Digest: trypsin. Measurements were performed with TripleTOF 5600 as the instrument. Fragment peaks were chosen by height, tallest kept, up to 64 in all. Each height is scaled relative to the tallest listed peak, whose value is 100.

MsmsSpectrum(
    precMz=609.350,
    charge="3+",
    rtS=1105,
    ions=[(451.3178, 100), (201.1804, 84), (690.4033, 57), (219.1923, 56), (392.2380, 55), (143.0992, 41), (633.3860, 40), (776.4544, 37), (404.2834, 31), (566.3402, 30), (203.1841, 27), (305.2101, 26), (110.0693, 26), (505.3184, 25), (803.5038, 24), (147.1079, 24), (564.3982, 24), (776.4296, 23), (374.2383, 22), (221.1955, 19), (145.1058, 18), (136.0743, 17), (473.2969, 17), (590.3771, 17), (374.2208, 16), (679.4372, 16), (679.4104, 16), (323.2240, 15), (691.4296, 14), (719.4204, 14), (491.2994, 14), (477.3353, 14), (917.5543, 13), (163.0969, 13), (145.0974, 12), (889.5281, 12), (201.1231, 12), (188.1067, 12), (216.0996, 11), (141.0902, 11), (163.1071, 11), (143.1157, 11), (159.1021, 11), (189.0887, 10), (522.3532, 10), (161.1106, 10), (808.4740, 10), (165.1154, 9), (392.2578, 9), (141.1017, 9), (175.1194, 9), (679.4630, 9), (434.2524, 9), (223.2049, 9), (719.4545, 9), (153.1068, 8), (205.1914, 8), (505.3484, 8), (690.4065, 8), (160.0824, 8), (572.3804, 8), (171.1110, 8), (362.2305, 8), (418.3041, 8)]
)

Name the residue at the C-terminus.
Lysine, symbol K.

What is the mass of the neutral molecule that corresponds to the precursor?
M = (m/z − 1.00728) × 3 = 1825.028 Da.

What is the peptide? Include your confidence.
1. (itraq8)-VSVEGLGSGGIDK(itraq8)	confident, 98%

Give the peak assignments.
305.21: whole tag
404.28: b1
451.32: y1
473.30: b2-H2O
566.34: y2
572.38: b3-H2O
590.38: b3
679.44: y3
691.43: a4
719.42: b4
776.45: b5
889.53: b6

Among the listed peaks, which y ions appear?
y1, y2 and y3.

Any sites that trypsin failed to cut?
No, none.